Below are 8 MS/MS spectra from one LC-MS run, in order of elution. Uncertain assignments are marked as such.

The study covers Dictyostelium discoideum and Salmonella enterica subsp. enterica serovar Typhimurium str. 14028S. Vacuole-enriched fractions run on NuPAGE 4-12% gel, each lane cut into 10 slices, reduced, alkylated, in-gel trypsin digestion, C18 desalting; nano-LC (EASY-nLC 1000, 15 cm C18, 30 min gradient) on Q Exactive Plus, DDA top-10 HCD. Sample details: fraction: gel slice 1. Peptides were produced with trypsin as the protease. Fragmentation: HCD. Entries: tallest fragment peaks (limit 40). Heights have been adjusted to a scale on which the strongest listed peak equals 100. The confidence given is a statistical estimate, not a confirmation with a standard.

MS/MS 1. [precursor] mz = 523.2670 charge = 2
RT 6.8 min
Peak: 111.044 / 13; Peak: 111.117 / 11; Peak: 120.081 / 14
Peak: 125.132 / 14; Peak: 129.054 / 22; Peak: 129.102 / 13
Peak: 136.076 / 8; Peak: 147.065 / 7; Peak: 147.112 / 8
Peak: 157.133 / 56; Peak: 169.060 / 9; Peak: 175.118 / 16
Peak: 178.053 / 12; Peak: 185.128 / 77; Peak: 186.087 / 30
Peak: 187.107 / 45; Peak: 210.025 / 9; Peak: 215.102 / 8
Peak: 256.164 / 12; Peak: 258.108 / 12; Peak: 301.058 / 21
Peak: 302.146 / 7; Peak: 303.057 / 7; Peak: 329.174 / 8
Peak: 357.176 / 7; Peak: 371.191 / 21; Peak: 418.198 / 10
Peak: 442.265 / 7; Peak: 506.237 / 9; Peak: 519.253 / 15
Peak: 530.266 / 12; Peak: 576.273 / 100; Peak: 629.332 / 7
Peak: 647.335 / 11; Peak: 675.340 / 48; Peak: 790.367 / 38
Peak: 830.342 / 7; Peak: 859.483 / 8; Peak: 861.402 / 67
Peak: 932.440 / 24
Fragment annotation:
* 175.118 = y1 +R
* 519.253 = y5
* 576.273 = y6 +G
* 675.340 = y7 +V
* 790.367 = y8 +D
* 861.402 = y9 +A
* 932.440 = y10 +A
* 185.128 = b2 +LA
* 256.164 = b3 +A
* 371.191 = b4 +D
* 157.133 = a2
* 187.107 = int(DV-CO)
* 215.102 = int(DV)
* 258.108 = int(AAD)
* 357.176 = int(AADV)
ID: LAADVGTGS[Formyl]AR
Probability: 0.80
Could also be: LAADVGT[Formyl]GSAR 0.05; none of these 0.15
Measured neutral mass: 1044.519 Da

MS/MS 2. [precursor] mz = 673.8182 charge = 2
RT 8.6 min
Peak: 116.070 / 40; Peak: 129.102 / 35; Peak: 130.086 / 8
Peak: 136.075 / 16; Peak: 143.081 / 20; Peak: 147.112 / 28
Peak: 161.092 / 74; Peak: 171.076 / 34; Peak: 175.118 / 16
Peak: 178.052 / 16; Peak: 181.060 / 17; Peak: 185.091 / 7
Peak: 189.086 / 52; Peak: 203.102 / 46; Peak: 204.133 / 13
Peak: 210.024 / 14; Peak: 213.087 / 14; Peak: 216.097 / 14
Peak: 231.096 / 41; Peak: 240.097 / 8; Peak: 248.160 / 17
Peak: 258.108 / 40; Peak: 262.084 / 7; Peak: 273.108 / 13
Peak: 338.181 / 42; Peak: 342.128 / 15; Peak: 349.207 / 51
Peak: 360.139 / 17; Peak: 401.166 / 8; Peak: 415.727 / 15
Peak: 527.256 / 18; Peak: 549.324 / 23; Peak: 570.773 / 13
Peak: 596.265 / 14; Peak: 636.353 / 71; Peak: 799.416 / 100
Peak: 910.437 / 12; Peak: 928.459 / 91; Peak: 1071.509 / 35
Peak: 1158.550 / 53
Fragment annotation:
* 147.112 = y1 +K
* 248.160 = y2 +T
* 349.207 = y3 +T
* 549.324 = y5 +SI
* 636.353 = y6 +S
* 799.416 = y7 +Y
* 928.459 = y8 +E
* 1071.509 = y9 +E[Methyl]
* 1158.550 = y10 +S
* 189.086 = b2 +TS
* 129.102 = y1-H2O
* 130.086 = y1-NH3
* 527.256 = y9-H2O^2+
* 570.773 = y10-H2O^2+
* 171.076 = b2-H2O
* 258.108 = b3-H2O
* 401.166 = b4-H2O
* 161.092 = a2
* 185.091 = int(TT-H2O)
* 203.102 = int(TT)
* 213.087 = int(SE[Methyl]-H2O)
* 231.096 = int(SE[Methyl])
* 273.108 = int(E[Methyl]E)
* 342.128 = int(SE[Methyl]E-H2O)
* 360.139 = int(SE[Methyl]E)
* 136.075 = imm. Y
ID: TSSE[Methyl]EYSSITTK
Probability: 0.90
Mods: methylation on E4; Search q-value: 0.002; Measured neutral mass: 1345.622 Da; Order taken from the database: T1-S2, S8-I9

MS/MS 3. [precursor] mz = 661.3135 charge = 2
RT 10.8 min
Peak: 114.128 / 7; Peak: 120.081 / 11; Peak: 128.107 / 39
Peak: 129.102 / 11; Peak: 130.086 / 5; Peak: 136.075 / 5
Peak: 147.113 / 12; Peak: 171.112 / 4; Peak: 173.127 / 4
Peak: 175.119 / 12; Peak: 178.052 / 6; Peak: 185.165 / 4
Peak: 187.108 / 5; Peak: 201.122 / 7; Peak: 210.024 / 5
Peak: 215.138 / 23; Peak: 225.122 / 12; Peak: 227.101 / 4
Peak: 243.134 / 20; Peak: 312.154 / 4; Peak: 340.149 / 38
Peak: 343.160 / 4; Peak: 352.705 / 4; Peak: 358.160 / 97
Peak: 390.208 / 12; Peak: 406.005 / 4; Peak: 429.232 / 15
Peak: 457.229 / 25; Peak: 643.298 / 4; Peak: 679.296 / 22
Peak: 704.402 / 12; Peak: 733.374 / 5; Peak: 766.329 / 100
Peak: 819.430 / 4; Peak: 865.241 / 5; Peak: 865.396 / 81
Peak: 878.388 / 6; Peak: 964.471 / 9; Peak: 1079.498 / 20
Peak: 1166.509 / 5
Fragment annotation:
* 175.119 = y1 +R
* 390.208 = y4 +ASG
* 679.296 = y7 +SSD
* 340.149 = y7^2+
* 766.329 = y8 +S
* 865.396 = y9 +V
* 964.471 = y10 +V
* 1079.498 = y11 +D
* 1166.509 = y12 +S
* 243.134 = b2 +[Acetyl]-IS
* 358.160 = b3 +D
* 457.229 = b4 +V
* 225.122 = b2-H2O
* 128.107 = a1
* 215.138 = a2
* 429.232 = a4
* 187.108 = int(VS)
ID: [Acetyl]-ISDVVSSSDASGR
Probability: 0.90
Mods: acetylation on the N-terminus; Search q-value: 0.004; Measured neutral mass: 1320.612 Da; Order taken from the database: S7-D9, A10-G12

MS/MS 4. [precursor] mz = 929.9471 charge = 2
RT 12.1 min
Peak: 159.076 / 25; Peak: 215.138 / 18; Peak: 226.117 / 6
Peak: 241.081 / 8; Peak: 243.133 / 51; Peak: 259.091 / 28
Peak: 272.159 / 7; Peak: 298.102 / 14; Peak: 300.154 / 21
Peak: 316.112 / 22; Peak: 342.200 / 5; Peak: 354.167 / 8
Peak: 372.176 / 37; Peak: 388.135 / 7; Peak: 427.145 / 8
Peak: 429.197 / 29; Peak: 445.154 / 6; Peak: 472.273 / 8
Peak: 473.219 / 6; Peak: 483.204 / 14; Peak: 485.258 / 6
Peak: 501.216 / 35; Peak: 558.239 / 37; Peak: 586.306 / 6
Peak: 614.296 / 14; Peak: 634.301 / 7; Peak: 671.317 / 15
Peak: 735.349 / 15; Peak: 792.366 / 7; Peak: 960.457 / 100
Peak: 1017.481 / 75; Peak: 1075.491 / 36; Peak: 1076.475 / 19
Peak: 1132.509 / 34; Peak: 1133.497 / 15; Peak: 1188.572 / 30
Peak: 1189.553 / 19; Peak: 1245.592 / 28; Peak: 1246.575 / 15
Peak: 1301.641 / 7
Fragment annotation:
* 634.301 = y6
* 735.349 = y7 +T
* 960.457 = y9 +PQ
* 1075.491 = y10 +D
* 1188.572 = y11 +I
* 1301.641 = y12 +I
* 243.133 = b2 +IE
* 372.176 = b3 +E
* 558.239 = b4 +E[Carbamidomethyl]
* 671.317 = b5 +I
* 354.167 = b3-H2O
* 215.138 = a2
* 159.076 = int(TG)
* 226.117 = int(PQ)
* 241.081 = int(EE-H2O)
* 259.091 = int(EE)
* 272.159 = int(E[Carbamidomethyl]I-CO)
* 298.102 = int(EE[Carbamidomethyl]-H2O)
* 300.154 = int(E[Carbamidomethyl]I)
* 316.112 = int(EE[Carbamidomethyl])
* 342.200 = int(IID)
* 427.145 = int(EEE[Carbamidomethyl]-H2O)
* 429.197 = int(EE[Carbamidomethyl]I)
* 445.154 = int(EEE[Carbamidomethyl])
ID: IEEE[Carbamidomethyl]IIDPQTGEETAK
Probability: 0.35
Could also be: [Carbamidomethyl]-IEEEIIDPQTGEETAK 0.15; IEEEIID[Carbamidomethyl]PQTGEETAK 0.10; IEE[Carbamidomethyl]EIIDPQTGEETAK 0.05; none of these 0.35
Measured neutral mass: 1857.880 Da

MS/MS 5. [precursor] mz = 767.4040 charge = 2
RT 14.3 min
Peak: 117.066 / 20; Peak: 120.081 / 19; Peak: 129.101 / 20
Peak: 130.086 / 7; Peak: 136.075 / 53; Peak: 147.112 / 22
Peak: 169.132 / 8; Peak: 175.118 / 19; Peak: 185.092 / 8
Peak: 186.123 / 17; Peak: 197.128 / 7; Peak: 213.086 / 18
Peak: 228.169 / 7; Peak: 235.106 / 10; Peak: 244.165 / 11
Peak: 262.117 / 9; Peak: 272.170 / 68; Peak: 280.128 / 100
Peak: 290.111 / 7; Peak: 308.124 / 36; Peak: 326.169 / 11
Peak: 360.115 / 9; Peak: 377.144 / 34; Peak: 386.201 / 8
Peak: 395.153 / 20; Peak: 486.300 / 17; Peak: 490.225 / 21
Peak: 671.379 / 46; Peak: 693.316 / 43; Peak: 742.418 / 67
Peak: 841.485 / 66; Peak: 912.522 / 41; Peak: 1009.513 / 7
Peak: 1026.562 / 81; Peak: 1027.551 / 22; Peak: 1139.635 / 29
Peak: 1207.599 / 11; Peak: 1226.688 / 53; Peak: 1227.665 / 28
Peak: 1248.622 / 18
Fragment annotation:
* 175.118 = y1 +R
* 272.170 = y2 +P
* 486.300 = y4 +TI
* 671.379 = y6 +GQ
* 742.418 = y7 +A
* 841.485 = y8 +V
* 912.522 = y9 +A
* 1026.562 = y10 +N
* 1226.688 = y12 +SL
* 308.124 = b2 +[Carbamidomethyl]-SY
* 395.153 = b3 +S
* 693.316 = b6 +LNA
* 290.111 = b2-H2O
* 377.144 = b3-H2O
* 490.225 = b4-H2O
* 117.066 = a1
* 280.128 = a2
* 386.201 = int(SLNA)
* 136.075 = imm. Y
ID: [Carbamidomethyl]-SYSLNAVAGQTIPR
Probability: 0.65
Could also be: none of these 0.35
Measured neutral mass: 1532.793 Da

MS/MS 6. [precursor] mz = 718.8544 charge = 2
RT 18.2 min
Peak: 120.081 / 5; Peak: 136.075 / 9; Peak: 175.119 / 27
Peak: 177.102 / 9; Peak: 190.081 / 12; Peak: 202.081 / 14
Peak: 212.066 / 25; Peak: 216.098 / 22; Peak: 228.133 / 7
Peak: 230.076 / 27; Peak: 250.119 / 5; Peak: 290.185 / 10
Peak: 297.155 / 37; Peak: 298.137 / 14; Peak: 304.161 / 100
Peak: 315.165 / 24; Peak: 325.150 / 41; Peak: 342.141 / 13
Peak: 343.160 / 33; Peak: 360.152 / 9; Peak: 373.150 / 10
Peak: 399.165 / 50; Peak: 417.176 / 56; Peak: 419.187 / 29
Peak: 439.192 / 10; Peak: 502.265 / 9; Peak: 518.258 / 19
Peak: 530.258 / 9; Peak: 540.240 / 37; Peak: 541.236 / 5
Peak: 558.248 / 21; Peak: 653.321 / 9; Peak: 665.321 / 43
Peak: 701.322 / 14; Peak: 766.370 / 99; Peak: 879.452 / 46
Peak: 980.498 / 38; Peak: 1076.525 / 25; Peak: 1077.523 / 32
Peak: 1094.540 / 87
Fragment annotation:
* 175.119 = y1 +R
* 304.161 = y2 +E
* 419.187 = y3 +D
* 518.258 = y4 +V
* 665.321 = y5 +F
* 766.370 = y6 +T
* 879.452 = y7 +L
* 980.498 = y8 +T
* 1094.540 = y9 +N
* 230.076 = b2 +[Formyl]-NS
* 343.160 = b3 +I
* 558.248 = b5 +NT
* 1076.525 = y9-H2O
* 1077.523 = y9-NH3
* 212.066 = b2-H2O
* 325.150 = b3-H2O
* 439.192 = b4-H2O
* 540.240 = b5-H2O
* 653.321 = b6-H2O
* 202.081 = a2
* 315.165 = a3
* 530.258 = a5
* 216.098 = int(NT)
* 228.133 = int(IN)
* 120.081 = imm. F
ID: [Formyl]-NSINTLTFVDER
Probability: 0.80
Could also be: NS[Formyl]INTLTFVDER 0.10
Measured neutral mass: 1435.694 Da

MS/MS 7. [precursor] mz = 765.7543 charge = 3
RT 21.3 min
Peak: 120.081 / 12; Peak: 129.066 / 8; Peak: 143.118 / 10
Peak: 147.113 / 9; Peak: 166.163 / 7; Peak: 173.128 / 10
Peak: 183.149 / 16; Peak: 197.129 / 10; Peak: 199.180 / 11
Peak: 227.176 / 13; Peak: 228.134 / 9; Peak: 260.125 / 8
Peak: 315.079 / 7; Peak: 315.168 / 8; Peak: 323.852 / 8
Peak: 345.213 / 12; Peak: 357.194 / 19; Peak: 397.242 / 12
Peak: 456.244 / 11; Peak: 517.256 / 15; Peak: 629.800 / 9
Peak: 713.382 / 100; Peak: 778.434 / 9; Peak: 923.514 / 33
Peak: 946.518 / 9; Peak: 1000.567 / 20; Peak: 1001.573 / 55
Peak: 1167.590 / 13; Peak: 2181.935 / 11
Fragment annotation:
* 147.113 = y1 +K
* 345.213 = y3 +TP
* 517.256 = y5 +GD
* 713.382 = y7 +PV
* 357.194 = y7^2+
* 923.514 = y9 +PL
* 1167.590 = y11 +DE
* 260.125 = b3 +TGT
* 456.244 = b5-H2O
* 197.129 = int(PV)
* 199.180 = int(IL-CO)
* 227.176 = int(IL)
* 228.134 = int(LN)
ID: TGTLTLNILTVDEPLPVGDTPK via the M+1 peak
Probability: 0.90
Mods: none; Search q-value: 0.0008; Measured neutral mass: 2294.241 Da (M+1 peak); Order taken from the database: T1-T3, L4-V11, D12-E13, P14-L15, P16-V17, G18-D19, T20-P21

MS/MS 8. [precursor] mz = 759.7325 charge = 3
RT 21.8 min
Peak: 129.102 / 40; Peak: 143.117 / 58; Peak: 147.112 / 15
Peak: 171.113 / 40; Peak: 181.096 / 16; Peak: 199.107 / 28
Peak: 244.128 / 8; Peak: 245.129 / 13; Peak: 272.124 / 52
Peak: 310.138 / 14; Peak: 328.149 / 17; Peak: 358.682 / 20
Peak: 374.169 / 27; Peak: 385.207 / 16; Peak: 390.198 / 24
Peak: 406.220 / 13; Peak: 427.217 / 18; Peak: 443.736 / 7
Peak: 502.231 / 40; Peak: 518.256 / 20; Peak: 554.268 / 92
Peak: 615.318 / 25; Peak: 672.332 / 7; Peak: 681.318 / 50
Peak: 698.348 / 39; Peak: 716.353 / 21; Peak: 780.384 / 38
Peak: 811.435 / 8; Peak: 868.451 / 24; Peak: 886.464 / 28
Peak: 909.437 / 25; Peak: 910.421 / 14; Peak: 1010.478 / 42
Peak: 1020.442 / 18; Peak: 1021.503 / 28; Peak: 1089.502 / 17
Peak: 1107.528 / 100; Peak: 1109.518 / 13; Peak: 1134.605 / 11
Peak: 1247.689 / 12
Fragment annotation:
* 147.112 = y1 +K
* 390.198 = y3 +NE
* 518.256 = y4 +Q
* 681.318 = y5 +Y
* 780.384 = y6 +V
* 909.437 = y7 +E
* 1010.478 = y8 +T
* 1107.528 = y9 +P
* 554.268 = y9^2+
* 171.113 = b2 +GI
* 672.332 = b6
* 886.464 = b8 +LT
* 129.102 = y1-H2O
* 868.451 = b8-H2O
* 143.117 = a2
* 181.096 = int(PT-H2O)
* 199.107 = int(PT)
* 245.129 = int(PF)
* 310.138 = int(PTE-H2O)
* 328.149 = int(PTE)
* 374.169 = int(PFE)
* 427.217 = int(PTEV)
* 502.231 = int(PFEQ)
ID: GIPFEQLTIGIPTEVYQNEK via the M+1 peak
Probability: 0.99
Mods: none; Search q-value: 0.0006; Measured neutral mass: 2276.176 Da (M+1 peak); Order taken from the database: G1-I2, P3-Q6, L7-T8, I9-I11, N18-E19